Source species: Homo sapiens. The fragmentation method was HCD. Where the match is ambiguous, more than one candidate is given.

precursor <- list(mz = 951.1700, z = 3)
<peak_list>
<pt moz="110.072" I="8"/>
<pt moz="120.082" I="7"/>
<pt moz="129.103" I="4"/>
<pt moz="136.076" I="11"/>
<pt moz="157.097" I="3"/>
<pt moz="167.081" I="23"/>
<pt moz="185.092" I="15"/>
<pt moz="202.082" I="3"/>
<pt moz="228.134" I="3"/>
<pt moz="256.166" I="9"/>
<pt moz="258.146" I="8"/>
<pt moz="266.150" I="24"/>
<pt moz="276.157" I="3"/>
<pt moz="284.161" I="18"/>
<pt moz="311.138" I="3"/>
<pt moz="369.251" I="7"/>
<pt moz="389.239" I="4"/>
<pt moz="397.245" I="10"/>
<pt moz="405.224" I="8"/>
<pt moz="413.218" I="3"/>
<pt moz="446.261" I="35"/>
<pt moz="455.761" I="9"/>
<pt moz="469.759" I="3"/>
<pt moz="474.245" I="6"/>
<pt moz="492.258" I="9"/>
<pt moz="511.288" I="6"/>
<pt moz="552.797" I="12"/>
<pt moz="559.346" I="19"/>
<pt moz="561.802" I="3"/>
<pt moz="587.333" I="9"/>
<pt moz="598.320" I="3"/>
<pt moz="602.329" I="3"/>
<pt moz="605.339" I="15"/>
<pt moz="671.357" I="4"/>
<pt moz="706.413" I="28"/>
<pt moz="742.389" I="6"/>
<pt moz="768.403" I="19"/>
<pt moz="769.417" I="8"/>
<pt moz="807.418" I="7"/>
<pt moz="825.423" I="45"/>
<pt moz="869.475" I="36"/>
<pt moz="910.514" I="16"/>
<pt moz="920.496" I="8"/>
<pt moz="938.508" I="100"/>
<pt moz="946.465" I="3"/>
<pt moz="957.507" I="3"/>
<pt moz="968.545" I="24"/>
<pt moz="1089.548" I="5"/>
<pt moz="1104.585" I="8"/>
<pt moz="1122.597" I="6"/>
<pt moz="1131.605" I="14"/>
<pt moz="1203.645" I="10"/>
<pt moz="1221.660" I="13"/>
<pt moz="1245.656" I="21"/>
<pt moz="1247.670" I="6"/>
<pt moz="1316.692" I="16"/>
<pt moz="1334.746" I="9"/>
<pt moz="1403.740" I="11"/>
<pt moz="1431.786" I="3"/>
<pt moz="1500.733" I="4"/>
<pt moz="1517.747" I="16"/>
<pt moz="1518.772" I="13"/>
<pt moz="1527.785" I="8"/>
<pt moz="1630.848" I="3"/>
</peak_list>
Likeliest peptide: PVAHSIYGIPSVINSANYVYFLGLEK
Est. probability: 99%
Alternative assignments: none
Modified residues: none
Elemental formula: C135H203N31O37
Bonds covered: 19 of 25
Taxon: Homo sapiens
Observed mass: 2850.488 Da
Annotated peaks: H immonium at 110.072 | F immonium at 120.082 | y1-H2O at 129.103 | Y immonium at 136.076 | int PS-CO at 157.097 | int PS-H2O at 167.081 | int PS at 185.092 | int NS at 202.082 | int IN at 228.134 | y2-H2O at 258.146 | int PSV-H2O at 266.150 | y2 at 276.157 | int PSV at 284.161 | int YF at 311.138 | y3 at 389.239 | int IPSV at 397.245 | b4 at 405.224 | b8++ at 413.218 | y4 at 446.261 | b9++ at 469.759 | b5-H2O at 474.245 | b5 at 492.258 | int PSVIN at 511.288 | b11-H2O++ at 552.797 | y5 at 559.346 | b11++ at 561.802 | b6-H2O at 587.333 | int PSVINS at 598.320 | b12-H2O++ at 602.329 | b6 at 605.339 | y6 at 706.413 | b7 at 768.403 | b8-H2O at 807.418 | b8 at 825.423 | y7 at 869.475 | a9 at 910.514 | b9-H2O at 920.496 | b9 at 938.508 | y17++ at 957.507 | y8 at 968.545 | b11-H2O at 1104.585 | b11 at 1122.597 | y9 at 1131.605 | b12 at 1221.660 | y10 at 1245.656 | y11 at 1316.692 | b13 at 1334.746 | y13-NH3 at 1500.733 | y13 at 1517.747 | y14 at 1630.848